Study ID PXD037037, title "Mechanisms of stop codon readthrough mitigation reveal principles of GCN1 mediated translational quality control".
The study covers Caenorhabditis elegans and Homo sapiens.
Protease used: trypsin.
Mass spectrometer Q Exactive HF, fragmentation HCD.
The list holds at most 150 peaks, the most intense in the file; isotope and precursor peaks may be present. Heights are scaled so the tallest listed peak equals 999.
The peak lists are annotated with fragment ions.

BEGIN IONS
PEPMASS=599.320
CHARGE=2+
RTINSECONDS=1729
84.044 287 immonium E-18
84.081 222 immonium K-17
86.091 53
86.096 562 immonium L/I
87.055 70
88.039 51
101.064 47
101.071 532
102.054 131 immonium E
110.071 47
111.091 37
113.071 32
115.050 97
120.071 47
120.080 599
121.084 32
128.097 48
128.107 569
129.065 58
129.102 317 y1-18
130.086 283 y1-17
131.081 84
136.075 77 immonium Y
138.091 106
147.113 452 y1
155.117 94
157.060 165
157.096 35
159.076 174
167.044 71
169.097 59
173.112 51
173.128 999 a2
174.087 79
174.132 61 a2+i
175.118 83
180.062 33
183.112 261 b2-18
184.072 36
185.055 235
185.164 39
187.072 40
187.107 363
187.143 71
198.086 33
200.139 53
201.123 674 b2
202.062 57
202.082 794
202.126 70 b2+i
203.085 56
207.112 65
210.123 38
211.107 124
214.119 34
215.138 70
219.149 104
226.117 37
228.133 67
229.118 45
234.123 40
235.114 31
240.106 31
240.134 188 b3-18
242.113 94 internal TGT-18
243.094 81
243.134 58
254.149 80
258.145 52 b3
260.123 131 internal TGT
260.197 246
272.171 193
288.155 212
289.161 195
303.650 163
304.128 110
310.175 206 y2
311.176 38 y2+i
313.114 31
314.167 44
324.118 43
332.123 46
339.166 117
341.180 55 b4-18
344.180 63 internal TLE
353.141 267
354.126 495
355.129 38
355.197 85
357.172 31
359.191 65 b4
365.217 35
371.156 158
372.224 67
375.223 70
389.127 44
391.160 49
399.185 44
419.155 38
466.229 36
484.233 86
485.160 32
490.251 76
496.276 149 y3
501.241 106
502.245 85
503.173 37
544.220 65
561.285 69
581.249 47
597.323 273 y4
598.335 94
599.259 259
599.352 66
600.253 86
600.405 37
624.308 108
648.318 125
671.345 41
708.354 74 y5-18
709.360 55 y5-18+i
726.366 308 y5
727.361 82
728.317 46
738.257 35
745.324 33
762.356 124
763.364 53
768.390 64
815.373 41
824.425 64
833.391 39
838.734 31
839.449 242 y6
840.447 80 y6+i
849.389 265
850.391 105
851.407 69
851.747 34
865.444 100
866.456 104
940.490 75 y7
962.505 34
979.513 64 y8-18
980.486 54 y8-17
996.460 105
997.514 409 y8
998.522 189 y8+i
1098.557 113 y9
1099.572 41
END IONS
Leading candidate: VTGTLETK[Carboxymethyl]YK
Confidence in the match: 0.75